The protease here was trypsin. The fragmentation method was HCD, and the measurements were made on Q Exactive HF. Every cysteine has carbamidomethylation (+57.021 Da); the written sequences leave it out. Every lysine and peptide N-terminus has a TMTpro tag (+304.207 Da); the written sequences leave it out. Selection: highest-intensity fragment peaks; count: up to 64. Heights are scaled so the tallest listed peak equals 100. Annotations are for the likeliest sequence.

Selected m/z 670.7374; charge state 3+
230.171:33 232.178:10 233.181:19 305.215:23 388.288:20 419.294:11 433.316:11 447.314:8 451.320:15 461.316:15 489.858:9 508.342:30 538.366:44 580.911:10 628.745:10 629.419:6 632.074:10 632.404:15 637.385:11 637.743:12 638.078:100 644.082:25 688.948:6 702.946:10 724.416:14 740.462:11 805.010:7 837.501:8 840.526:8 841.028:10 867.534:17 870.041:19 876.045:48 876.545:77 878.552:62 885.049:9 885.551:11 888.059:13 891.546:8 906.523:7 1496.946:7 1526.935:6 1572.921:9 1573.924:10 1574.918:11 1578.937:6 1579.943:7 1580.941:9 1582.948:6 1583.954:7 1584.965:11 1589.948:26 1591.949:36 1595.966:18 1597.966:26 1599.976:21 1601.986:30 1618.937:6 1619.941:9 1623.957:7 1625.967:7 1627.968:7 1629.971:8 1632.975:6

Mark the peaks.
{"451.320": "y1", "508.342": "y2", "637.385": "y3", "724.416": "y4", "837.501": "y5", "461.316": "b1", "447.314": "b2++", "906.523": "y6-H3PO4", "538.366": "b4-H3PO4++", "702.946": "b7-H3PO4++", "638.078": "precursor-H3PO4+++", "305.215": "whole tag"}

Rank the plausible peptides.
RKLS[Phospho]LSEGK
Confidence: very strong, 99%